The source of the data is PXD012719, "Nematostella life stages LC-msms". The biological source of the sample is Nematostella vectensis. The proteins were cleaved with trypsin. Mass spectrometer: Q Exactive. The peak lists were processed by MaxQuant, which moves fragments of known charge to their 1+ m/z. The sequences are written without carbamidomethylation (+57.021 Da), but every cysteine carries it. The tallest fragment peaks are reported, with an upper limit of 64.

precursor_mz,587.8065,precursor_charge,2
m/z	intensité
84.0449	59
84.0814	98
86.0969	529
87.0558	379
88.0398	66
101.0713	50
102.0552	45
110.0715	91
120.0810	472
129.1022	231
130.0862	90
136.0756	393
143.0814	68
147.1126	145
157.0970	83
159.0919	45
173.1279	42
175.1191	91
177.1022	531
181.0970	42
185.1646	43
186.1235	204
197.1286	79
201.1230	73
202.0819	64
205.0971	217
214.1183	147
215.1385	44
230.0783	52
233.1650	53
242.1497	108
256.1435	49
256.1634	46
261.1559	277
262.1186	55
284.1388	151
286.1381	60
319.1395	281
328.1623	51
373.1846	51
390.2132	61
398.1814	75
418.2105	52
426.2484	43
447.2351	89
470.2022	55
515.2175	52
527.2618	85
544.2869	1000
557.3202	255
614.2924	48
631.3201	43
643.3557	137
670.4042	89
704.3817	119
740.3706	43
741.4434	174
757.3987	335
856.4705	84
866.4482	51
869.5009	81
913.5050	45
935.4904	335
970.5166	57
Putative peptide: GFNVNVPWNK
Est. probability: 0.99
Not ruled out: none
Elemental formula: C55H79N15O14; Explained intensity: 62%; Backbone bonds with an ion: 8 of 9; Organism: Nematostella vectensis; Neutral mass: 1173.598 Da; Order taken from the database: G1-F2
Interpreted peaks: Imm-K-NH3 at 84.0814, Imm-N at 87.0558, Imm-F at 120.0810, y1-H2O at 129.1022, y1-NH3 at 130.0862, y1 at 147.1126, Imm-W at 159.0919, a2 at 177.1022, int(NV-CO) at 186.1235, int(VP) at 197.1286, b2 at 205.0971, int(NV) at 214.1183, int(PW-CO) at 256.1435, y2 at 261.1559, int(FN) at 262.1186, int(PW) at 284.1388, b3 at 319.1395, int(NVN) at 328.1623, a4 at 390.2132, int(PWN) at 398.1814, b4 at 418.2105, y3 at 447.2351, y4-NH3 at 527.2618, y4 at 544.2869, b6-NH3 at 614.2924, b6 at 631.3201, y5 at 643.3557, y6-NH3 at 740.3706, y6 at 757.3987, y7 at 856.4705, y8 at 970.5166